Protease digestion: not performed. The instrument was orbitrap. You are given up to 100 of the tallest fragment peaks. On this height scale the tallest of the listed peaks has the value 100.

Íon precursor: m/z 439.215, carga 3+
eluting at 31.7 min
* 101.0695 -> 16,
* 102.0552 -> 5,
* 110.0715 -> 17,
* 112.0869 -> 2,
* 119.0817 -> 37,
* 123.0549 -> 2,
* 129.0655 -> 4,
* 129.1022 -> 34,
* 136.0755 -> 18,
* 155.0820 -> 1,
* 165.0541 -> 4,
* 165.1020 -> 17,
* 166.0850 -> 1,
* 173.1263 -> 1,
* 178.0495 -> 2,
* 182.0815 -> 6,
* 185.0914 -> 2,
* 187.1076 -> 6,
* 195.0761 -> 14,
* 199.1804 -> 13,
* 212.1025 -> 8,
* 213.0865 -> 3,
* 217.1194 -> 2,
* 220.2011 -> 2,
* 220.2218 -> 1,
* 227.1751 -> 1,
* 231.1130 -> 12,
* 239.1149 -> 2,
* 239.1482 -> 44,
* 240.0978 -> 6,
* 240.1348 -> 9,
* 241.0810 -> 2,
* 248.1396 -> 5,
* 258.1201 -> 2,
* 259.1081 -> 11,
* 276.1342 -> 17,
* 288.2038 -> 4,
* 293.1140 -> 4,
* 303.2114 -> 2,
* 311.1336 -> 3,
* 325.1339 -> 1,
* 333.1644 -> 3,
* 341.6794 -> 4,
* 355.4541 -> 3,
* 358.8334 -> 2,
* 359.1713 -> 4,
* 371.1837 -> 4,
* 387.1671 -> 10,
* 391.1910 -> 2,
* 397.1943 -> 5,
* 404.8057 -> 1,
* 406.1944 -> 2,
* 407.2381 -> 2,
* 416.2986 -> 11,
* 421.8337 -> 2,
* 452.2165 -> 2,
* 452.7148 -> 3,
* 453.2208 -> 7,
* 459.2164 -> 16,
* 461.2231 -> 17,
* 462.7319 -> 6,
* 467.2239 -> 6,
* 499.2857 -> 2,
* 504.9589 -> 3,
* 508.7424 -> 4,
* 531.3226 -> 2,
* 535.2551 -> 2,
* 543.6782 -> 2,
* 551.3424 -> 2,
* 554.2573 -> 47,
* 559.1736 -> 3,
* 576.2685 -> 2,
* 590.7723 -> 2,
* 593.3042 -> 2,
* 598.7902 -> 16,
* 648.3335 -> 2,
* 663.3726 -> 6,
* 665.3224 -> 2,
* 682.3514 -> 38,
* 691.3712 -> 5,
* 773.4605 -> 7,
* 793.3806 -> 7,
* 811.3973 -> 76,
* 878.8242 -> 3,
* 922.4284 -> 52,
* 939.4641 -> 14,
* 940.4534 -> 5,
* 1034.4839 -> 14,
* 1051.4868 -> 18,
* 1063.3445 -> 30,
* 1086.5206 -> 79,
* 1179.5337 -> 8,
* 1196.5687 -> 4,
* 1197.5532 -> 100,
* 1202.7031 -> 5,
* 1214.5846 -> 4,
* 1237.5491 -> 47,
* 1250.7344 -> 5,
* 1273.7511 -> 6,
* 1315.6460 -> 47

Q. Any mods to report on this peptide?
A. No modifications to list.

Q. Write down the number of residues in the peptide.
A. A total of 10 residues.

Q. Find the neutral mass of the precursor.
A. Multiplying (m/z − 1.00728) by 3 gives a neutral mass of 1314.623 Da.

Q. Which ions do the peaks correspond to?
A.
mz,ion
182.08,y1
467.22,y3
554.26,y4
682.35,y5
341.68,y5^2
811.40,y6
939.46,y7
1086.52,y8
1214.58,y9
293.11,y2-H2O
665.32,y5-NH3
333.16,y5-NH3^2
793.38,y6-H2O
397.19,y6-H2O^2
922.43,y7-NH3
461.22,y7-H2O^2
535.26,y8-NH3^2
1196.57,y9-H2O
1197.55,y9-NH3
598.79,y9-H2O^2
212.10,b2-H2O
213.09,b2-NH3
359.17,b3-H2O
248.14,int QF-CO
276.13,int QF
101.07,immonium Q
102.06,immonium E
112.09,immonium R-NH3
136.08,immonium Y

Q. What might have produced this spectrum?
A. TQFQEKSREY - 99%

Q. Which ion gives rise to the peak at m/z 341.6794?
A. The peak at m/z 341.6794 belongs to y5^2, i.e. the last 5 residues (KSREY), charge 2+.

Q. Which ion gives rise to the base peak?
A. m/z 1197.5532 is identified as y9-NH3, representing the last 9 residues (QFQEKSREY), charge 1+ after loss of ammonia.